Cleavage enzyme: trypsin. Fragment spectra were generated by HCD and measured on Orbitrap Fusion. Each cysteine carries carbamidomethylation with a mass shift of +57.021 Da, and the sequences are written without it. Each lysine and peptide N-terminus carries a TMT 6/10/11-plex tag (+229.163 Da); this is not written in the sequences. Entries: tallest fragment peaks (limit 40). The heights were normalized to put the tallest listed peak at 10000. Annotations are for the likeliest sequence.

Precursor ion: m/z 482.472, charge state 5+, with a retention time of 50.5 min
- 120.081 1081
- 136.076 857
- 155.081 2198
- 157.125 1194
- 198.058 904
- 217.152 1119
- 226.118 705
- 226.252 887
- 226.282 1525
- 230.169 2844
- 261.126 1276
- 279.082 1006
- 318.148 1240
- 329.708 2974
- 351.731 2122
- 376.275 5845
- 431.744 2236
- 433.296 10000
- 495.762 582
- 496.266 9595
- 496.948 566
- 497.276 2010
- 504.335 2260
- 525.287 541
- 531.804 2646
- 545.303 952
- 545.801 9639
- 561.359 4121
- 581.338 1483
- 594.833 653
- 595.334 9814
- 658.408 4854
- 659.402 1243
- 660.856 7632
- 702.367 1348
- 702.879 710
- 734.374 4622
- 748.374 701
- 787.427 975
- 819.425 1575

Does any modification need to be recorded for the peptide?
Yes. Modification(s): oxidation on M8.

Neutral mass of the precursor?
It is 2407.324 Da, since (m/z − 1.00728) × 5 gives that value.

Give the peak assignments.
ion	m/z
y1	376.275
y2	433.296
y2^2	217.152
y3	504.335
y4	561.359
y5	658.408
y5^2	329.708
b2^2	351.731
b3^2	431.744
b4^2	496.266
b5^2	545.801
b6^2	595.334
b7^2	660.856
b8^2	734.374
b10^2	819.425
int. PG	155.081
int. PGA	226.118
int. M(+15.99)I	261.126
int. MM(+15.99)	279.082
int. M(+15.99)IG	318.148
intact tag	230.169

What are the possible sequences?
KDCEVVMM(+15.99)IGLPGAGK - 95%

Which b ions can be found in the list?
b2, b3, b4, b5, b6, b7, b8 and b10.

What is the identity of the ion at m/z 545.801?
m/z: 545.801 | Ion: b5^2 | Description: the first 5 residues (KDCEV), charge 2+

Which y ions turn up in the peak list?
y1, y2, y3, y4 and y5.

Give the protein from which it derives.
Heterogeneous nuclear ribonucleoprotein U (HNRNPU, Q00839), residues 495 to 510.